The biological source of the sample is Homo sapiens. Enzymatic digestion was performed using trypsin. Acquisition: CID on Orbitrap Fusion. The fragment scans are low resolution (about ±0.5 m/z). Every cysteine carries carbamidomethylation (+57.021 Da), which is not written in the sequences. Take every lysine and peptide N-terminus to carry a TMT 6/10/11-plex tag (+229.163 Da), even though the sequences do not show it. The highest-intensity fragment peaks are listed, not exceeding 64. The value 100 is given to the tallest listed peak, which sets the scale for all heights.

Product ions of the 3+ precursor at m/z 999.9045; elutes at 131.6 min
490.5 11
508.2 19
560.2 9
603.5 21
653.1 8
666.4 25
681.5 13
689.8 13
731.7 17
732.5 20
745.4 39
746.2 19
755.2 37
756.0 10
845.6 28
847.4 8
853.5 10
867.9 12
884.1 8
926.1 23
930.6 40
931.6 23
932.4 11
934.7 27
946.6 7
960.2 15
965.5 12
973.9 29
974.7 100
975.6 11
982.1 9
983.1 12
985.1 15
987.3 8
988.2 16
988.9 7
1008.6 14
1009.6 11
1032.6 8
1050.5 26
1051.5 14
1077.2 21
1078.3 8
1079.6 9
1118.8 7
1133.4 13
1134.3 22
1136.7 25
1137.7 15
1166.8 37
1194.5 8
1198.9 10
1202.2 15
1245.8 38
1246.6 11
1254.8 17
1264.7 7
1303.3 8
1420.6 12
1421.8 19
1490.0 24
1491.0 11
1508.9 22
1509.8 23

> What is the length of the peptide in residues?
Its length is 21 residues.

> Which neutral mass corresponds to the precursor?
Multiplying (m/z − 1.00728) by 3 gives a neutral mass of 2996.692 Da.

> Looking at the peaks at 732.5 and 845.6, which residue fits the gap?
Peak-to-peak difference 113.1; matches leucine or isoleucine (L/I), residue mass 113.1.

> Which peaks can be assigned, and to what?
- y2 +NK, 490.5
- y3 +I, 603.5
- y4 +E, 732.5
- y5 +L, 845.6
- y6 +Y, 1008.6
- y7 +A, 1079.6
- y8 +G, 1136.7
- y9 +Q, 1264.7
- y11 +PF, 1508.9
- y11^2, 755.2
- y13^2 +GQ, 847.4
- y17^2, 1032.6
- b4, 934.7
- b8^2, 653.1
- b9^2 +G, 681.5
- b10 +Q, 1490.0
- b10^2, 745.4
- b12^2 +PF, 867.9
- b14^2 +QG, 960.2
- b16^2 +AY, 1077.2
- b19^2 +LEI, 1254.8
- b19-H2O^2, 1245.8
- y6+i, 1009.6
- y8+i, 1137.7
- b10+i, 1491.0
- y11+i, 1509.8

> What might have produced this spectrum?
KALYPSSVGQPFQGAYLEINK
ID confidence: 99%

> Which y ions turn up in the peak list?
y2, y3, y4, y5, y6, y7, y8, y9, y11, y13 and y17.

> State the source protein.
Unconventional myosin-Ib (MYO1B, O43795), residues 952 to 972.

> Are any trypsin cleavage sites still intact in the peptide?
1 in total, after K1.